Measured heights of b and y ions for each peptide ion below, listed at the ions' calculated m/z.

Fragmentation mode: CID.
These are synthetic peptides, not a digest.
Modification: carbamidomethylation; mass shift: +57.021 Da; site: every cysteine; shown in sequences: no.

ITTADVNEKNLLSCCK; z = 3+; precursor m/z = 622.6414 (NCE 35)
215.139; 4 b2
234.091; 1 y3^2
277.607; 1 y4^2
307.143; 1 y2
334.149; 1 y5^2
387.224; 1 b4
447.712; 1 y7^2
467.174; 2 y3
502.251; 1 b5
511.760; 1 y8^2
543.775; 2 b10^2
554.206; 8 y4
576.281; 2 y9^2
600.317; 13 b11^2
601.319; 6 b6
633.302; 2 y10^2
656.859; 3 b12^2
667.290; 8 y5
682.837; 4 y11^2
700.375; 1 b13^2
715.362; 1 b7
740.350; 8 y12^2
775.869; 9 y13^2
780.374; 1 y6
780.390; 1 b14^2
826.393; 100 y14^2
844.405; 1 b8
876.916; 18 y15^2
894.417; 1 y7
972.500; 1 b9
1022.512; 1 y8
1086.543; 1 b10
1199.627; 1 b11
1265.598; 1 y10

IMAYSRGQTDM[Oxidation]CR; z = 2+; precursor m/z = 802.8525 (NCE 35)
245.132; 1 b2
316.169; 3 b3
335.150; 1 y2
390.197; 1 b7^2
442.173; 1 y7^2
454.226; 1 b8^2
479.232; 1 b4
482.185; 42 y3
520.224; 2 y8^2
562.264; 1 b10^2
563.740; 2 y9^2
566.264; 1 b5
597.212; 3 y4
645.272; 4 y10^2
698.260; 4 y5
722.365; 11 b6
746.310; 3 y12^2
779.387; 6 b7
826.318; 1 y6
883.340; 11 y7
907.445; 4 b8
1008.493; 7 b9
1039.441; 1 y8
1123.520; 100 b10
1126.473; 1 y9
1270.555; 3 b11
1289.536; 1 y10
1430.586; 2 b12

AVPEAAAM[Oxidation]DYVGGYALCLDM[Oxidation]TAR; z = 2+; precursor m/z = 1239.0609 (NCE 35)
347.204; 1 y3
397.208; 1 b4
468.245; 1 b5
494.239; 3 y4
539.282; 1 b6
609.266; 4 y5
610.320; 2 b7
643.797; 1 y11^2
672.308; 1 y12^2
722.350; 6 y6
757.355; 2 b8
860.887; 1 y15^2
872.382; 3 b9
882.381; 22 y7
934.405; 1 y16^2
969.923; 1 y17^2
995.465; 15 y8
1005.442; 1 y18^2
1035.445; 9 b10
1040.960; 3 y19^2
1066.502; 24 y9
1134.514; 21 b11
1154.008; 100 y21^2
1191.535; 6 b12
1203.542; 3 y22^2
1229.565; 4 y10
1248.557; 1 b13
1286.587; 12 y11
1343.608; 58 y12
1411.620; 11 b14
1442.677; 16 y13
1482.657; 9 b15
1595.741; 15 b16
1605.740; 8 y14
1720.767; 7 y15
1755.772; 4 b17
1867.802; 5 y16
1868.856; 5 b18
1938.839; 4 y17
1983.883; 1 b19

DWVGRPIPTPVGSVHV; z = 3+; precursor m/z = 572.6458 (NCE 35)
177.610; 1 y3^2
221.126; 1 y4^2
255.145; 2 y2
299.171; 1 y6^2
302.114; 37 b2
307.656; 1 b5^2
347.698; 45 y7^2
354.214; 1 y3
356.182; 2 b6^2
401.182; 14 b3
412.724; 8 b7^2
441.246; 2 y4
446.748; 39 y9^2
458.203; 2 b4
461.251; 3 b8^2
498.267; 14 y5
503.290; 7 y10^2
511.775; 26 b9^2
551.816; 13 y11^2
597.336; 7 y6
609.835; 10 b11^2
614.305; 4 b5
629.867; 2 y12^2
638.346; 1 b12^2
658.378; 29 y13^2
681.862; 1 b13^2
694.388; 33 y7
707.912; 100 y14^2
711.357; 1 b6
731.396; 1 b14^2
795.436; 2 y8
799.926; 5 b15^2
800.952; 2 y15^2
824.441; 62 b7
892.489; 8 y9
921.494; 1 b8
1005.573; 1 y10
1022.542; 16 b9
1102.625; 1 y11
1119.595; 1 b10

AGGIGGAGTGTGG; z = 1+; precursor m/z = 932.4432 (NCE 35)
291.130; 2 y4
299.171; 1 b4
356.193; 3 b5
392.178; 2 y5
413.214; 8 b6
449.199; 18 y6
484.251; 37 b7
520.236; 19 y7
541.273; 21 b8
577.258; 34 y8
634.279; 100 y9
642.321; 25 b9
699.342; 12 b10
747.363; 22 y10
800.390; 49 b11
804.385; 67 y11
857.411; 56 b12
861.406; 7 y12

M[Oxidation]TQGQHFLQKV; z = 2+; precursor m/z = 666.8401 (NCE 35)
246.181; 27 y2
249.090; 8 b2
317.700; 1 y5^2
350.148; 2 b6^2
374.240; 12 y3
377.149; 7 b3
386.229; 3 y6^2
423.682; 3 b7^2
434.170; 6 b4
450.259; 1 y7^2
480.224; 10 b8^2
487.324; 26 y4
542.799; 9 y9^2
544.253; 23 b9^2
562.229; 13 b5
593.322; 19 y10^2
608.301; 58 b10^2
699.288; 18 b6
771.451; 31 y6
846.356; 56 b7
899.510; 5 y7
956.531; 35 y8
959.440; 64 b8
1084.590; 8 y9
1087.499; 100 b9
1185.637; 2 y10
1215.594; 1 b10

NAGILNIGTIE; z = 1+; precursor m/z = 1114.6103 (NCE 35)
356.193; 1 b4
362.192; 1 y3
419.214; 2 y4
469.277; 5 b5
532.298; 5 y5
583.320; 10 b6
646.341; 26 y6
696.404; 45 b7
753.425; 14 b8
759.425; 45 y7
854.473; 41 b9
872.509; 7 y8
929.530; 25 y9
967.557; 100 b10
1000.567; 8 y10

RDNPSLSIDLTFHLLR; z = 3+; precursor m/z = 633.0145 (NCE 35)
201.147; 5 y3^2
242.119; 9 b4^2
269.677; 13 y4^2
272.135; 11 b2
285.635; 8 b5^2
288.203; 14 y2
342.177; 8 b6^2
343.211; 17 y5^2
386.178; 24 b3
393.735; 15 y6^2
401.287; 35 y3
442.235; 18 b8^2
450.277; 42 y7^2
483.231; 15 b4
499.749; 19 b9^2
507.790; 30 y8^2
538.346; 77 y4
556.291; 13 b10^2
564.332; 28 y9^2
570.263; 35 b5
606.815; 39 b11^2
607.848; 53 y10^2
664.390; 10 y11^2
680.349; 16 b12^2
683.347; 60 b6
685.414; 83 y5
707.906; 32 y12^2
748.878; 63 b13^2
756.433; 27 y13^2
770.379; 51 b7
786.462; 100 y6
805.420; 51 b14^2
813.454; 24 y14^2
861.962; 39 b15^2
870.968; 7 y15^2
883.463; 44 b8
899.546; 29 y7
998.490; 66 b9
1014.573; 57 y8
1111.574; 12 b10
1127.657; 6 y9
1212.622; 8 b11
1214.689; 7 y10
1327.773; 1 y11
1359.690; 8 b12

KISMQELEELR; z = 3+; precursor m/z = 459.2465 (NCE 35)
175.119; 6 y1
209.126; 1 y3^2
230.633; 1 b4^2
242.186; 5 b2
273.648; 4 y4^2
288.203; 10 y2
294.662; 9 b5^2
329.218; 3 b3
330.190; 26 y5^2
359.184; 24 b6^2
394.711; 4 y6^2
415.726; 44 b7^2
417.246; 35 y3
458.740; 1 y7^2
460.259; 1 b4
480.247; 15 b8^2
524.261; 3 y8^2
544.768; 7 b9^2
546.288; 100 y4
567.777; 6 y9^2
588.317; 9 b5
601.310; 3 b10^2
624.319; 2 y10^2
659.372; 20 y5
717.360; 41 b6
788.415; 9 y6
830.444; 6 b7
916.473; 1 y7
959.487; 1 b8
1088.529; 1 b9

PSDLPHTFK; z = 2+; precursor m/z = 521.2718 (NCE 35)
147.113; 1 y1
185.092; 8 b2
294.181; 5 y2
300.119; 36 b3
315.174; 1 y5^2
374.685; 7 b7^2
395.229; 12 y3
413.203; 34 b4
429.229; 4 y7^2
448.219; 15 b8^2
472.745; 9 y8^2
510.256; 6 b5
532.288; 5 y4
629.341; 100 y5
647.315; 10 b6
742.425; 22 y6
748.362; 4 b7
857.452; 42 y7
895.431; 13 b8
944.484; 33 y8

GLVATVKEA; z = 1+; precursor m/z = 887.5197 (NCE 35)
270.181; 2 b3
341.218; 3 b4
347.193; 12 y3
442.266; 7 b5
446.261; 7 y4
541.334; 18 b6
547.309; 6 y5
618.346; 8 y6
669.429; 4 b7
717.414; 4 y7
798.472; 100 b8
830.498; 1 y8

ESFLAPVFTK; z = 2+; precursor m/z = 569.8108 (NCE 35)
217.082; 1 b2
248.160; 3 y2
296.179; 1 y5^2
331.697; 1 y6^2
364.150; 4 b3
388.239; 1 y7^2
395.229; 6 y3
461.773; 4 y8^2
477.234; 7 b4
494.297; 1 y4
505.289; 1 y9^2
548.271; 14 b5
591.350; 100 y5
645.324; 1 b6
662.387; 40 y6
744.393; 1 b7
775.471; 9 y7
891.461; 2 b8
922.540; 6 y8
992.509; 1 b9
1009.572; 1 y9

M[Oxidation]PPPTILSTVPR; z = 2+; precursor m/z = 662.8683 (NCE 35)
245.095; 6 b2
272.172; 12 y2
336.706; 1 y6^2
342.148; 4 b3
371.240; 5 y3
393.248; 1 y7^2
439.201; 1 b4
443.771; 1 y8^2
472.288; 6 y4
492.298; 16 y9^2
540.249; 10 b5
540.824; 10 y10^2
559.320; 24 y5
589.351; 23 y11^2
672.404; 34 y6
766.417; 5 b7
785.488; 12 y7
853.449; 2 b8
886.536; 9 y8
954.496; 2 b9
983.588; 40 y9
1053.565; 8 b10
1080.641; 100 y10
1150.618; 1 b11
1177.694; 5 y11

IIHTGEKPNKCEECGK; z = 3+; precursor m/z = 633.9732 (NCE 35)
204.134; 1 y2
227.175; 4 b2
261.655; 1 b5^2
326.177; 1 b6^2
364.165; 19 y3
364.234; 19 b3
391.644; 1 y6^2
455.691; 2 y7^2
465.282; 7 b4
493.208; 5 y4
495.772; 2 b9^2
512.713; 1 y8^2
522.303; 3 b5
559.819; 19 b10^2
561.239; 9 y9^2
622.250; 36 y5
625.287; 40 y10^2
651.346; 6 b6
689.808; 5 y11^2
704.356; 3 b12^2
718.319; 51 y12^2
768.843; 100 y13^2
768.877; 100 b13^2
779.441; 2 b7
782.281; 8 y6
837.372; 99 y14^2
848.893; 2 b14^2
876.494; 3 b8
877.403; 4 b15^2
893.914; 4 y15^2
910.376; 2 y7
990.537; 1 b9
1024.419; 1 y8
1118.632; 2 b10
1121.471; 4 y9
1249.566; 1 y10
1378.609; 1 y11
1435.630; 1 y12